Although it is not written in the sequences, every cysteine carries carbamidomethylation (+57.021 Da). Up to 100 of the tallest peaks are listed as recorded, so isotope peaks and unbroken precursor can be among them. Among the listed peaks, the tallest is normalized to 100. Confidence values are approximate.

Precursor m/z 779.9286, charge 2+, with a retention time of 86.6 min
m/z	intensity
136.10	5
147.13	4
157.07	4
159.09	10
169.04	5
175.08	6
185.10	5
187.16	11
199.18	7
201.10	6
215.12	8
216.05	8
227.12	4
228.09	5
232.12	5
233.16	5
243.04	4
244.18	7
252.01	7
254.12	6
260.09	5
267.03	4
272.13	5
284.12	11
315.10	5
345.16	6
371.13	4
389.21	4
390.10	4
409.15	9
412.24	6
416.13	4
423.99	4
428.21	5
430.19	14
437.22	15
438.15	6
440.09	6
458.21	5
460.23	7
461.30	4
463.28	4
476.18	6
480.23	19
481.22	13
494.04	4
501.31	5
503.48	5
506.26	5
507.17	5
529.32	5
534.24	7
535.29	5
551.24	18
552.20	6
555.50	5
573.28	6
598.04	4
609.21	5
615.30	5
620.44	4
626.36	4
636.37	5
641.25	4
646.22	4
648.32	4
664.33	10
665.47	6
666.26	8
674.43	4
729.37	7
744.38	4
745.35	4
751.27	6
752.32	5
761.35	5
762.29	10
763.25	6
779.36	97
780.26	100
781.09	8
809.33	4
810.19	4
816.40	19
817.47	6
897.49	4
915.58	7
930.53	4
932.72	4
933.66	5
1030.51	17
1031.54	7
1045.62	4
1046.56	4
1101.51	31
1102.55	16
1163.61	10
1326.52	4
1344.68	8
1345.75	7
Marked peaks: 147.13 is y1 +K, 260.09 is y2 +L, 389.21 is y3 +E, 460.23 is y4 +A, 573.28 is y5 +L, 729.37 is y7 +GV, 816.40 is y8 +S, 915.58 is y9 +V, 1030.51 is y10 +D, 1101.51 is y11 +A, 551.24 is y11++, 1344.68 is y13 +GW, 215.12 is b2 +LT, 272.13 is b3 +G, 458.21 is b4 +W, 529.32 is b5 +A, 371.13 is y3-H2O, 897.49 is y9-H2O, 254.12 is b3-H2O, 440.09 is b4-H2O, 187.16 is a2, 244.18 is a3, 430.19 is a4, 501.31 is a5, 664.33 is y13-H2O++ or y13-NH3++, 159.09 is immonium W, 817.47 is y8 iso1, 1031.54 is y10 iso1, 1102.55 is y11 iso1, 1345.75 is y13 iso1
Suggested sequence: LTGWADVSGVLAELK 99%
Elemental formula: C71H115N17O22
Theoretical neutral mass: 1557.8403 Da
Precursor error: +1.5 ppm
Backbone bonds with an ion: 12 of 14
Taxon: Homo sapiens
Precursor neutral mass: 1557.843 Da

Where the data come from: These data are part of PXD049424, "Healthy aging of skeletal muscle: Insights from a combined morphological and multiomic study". Sample from Homo sapiens. Experimental condition: material: skeletal muscle biopsy; clinical group: healthy (no neuromuscular disorder); extract: whole tissue protein lysate, tryptic digest. The digest was prepared with trypsin. The measurements used Orbitrap Fusion Lumos as the mass spectrometer and HCD for fragmentation. Fragment m/z values are accurate only to about 0.5.